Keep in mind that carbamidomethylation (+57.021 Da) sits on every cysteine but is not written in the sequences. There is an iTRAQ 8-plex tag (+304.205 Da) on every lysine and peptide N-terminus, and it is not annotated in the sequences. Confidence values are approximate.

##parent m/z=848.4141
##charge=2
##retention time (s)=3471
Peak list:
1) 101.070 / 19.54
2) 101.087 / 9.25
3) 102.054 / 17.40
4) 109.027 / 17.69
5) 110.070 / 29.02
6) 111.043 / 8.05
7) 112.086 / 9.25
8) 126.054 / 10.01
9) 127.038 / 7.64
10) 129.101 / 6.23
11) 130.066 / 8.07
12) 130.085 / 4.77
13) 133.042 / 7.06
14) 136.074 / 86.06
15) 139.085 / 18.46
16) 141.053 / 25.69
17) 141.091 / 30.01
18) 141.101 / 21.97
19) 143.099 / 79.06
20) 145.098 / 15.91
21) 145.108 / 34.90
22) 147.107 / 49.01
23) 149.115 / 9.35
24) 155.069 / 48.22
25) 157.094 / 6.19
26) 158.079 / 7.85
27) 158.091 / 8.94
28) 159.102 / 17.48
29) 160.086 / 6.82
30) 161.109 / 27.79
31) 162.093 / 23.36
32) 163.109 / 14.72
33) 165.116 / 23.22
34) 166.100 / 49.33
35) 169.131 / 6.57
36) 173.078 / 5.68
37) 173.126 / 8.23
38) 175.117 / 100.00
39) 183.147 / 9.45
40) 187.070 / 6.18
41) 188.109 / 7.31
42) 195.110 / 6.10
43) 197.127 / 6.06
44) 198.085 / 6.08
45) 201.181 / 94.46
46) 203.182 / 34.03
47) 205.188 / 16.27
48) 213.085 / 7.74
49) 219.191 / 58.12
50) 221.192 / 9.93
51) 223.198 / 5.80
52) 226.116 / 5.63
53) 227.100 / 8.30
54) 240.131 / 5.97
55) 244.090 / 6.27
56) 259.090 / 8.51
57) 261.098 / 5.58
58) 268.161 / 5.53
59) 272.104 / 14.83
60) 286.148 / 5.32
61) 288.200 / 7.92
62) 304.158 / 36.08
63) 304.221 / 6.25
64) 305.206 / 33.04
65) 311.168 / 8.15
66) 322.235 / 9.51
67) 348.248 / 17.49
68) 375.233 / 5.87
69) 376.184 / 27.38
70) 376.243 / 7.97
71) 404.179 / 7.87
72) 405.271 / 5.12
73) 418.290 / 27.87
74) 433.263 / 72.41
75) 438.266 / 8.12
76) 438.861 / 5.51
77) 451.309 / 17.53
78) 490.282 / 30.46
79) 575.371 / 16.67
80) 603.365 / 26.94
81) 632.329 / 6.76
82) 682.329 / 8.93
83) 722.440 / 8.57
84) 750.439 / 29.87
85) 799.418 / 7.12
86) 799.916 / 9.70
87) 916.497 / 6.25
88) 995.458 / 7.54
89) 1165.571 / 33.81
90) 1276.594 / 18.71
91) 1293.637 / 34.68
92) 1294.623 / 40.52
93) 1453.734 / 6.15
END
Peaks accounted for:
| m/z | ion |
|---|---|
| 175.117 | y1+ +R |
| 288.200 | y2+ +I |
| 375.233 | y3+ +S |
| 682.329 | y5+ +FC |
| 433.263 | b1+ +Q |
| 490.282 | b2+ +G |
| 603.365 | b3+ +L |
| 750.439 | b4+ +F |
| 158.091 | y1-NH3+ |
| 376.184 | y6-H3PO4++ |
| 995.458 | y8-H3PO4+ |
| 1165.571 | y10-H3PO4+ |
| 916.497 | b6-H3PO4+ |
| 405.271 | a1+ |
| 575.371 | a3+ |
| 722.440 | a4+ |
| 799.418 | precursor-H3PO4++ |
| 101.070 | immonium Q |
| 112.086 | immonium R-NH3 |
| 133.042 | immonium C(cam) |
| 799.916 | precursor-H3PO4++ iso1 |
Sequences that fit:
#1 QGLFPS(+79.97)FCSIR [98%]
Modifications: phosphorylation on S6; Matched intensity: 25%; Bonds covered: 8 of 10; Order not fixed by the main ion series: P5-S6, F7-C8

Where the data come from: This sample is of Drosophila melanogaster origin. Male reproductive systems (testis, accessory gland, ejaculatory duct and bulb) dissected; proteins extracted, digested, iTRAQ-labelled, phosphopeptides enriched with TiO2; LC-MS/MS on Q Exactive HF. Conditions of this sample: material: male reproductive system (testis, accessory gland, ejaculatory duct, ejaculatory bulb); extract: TiO2 phosphopeptide enrichment; mixed conditions: Wolbachia wMel-infected and uninfected males, 3 replicates each. The enzyme used for digestion was trypsin. Spectra were acquired by HCD fragmentation; the instrument was Q Exactive HF.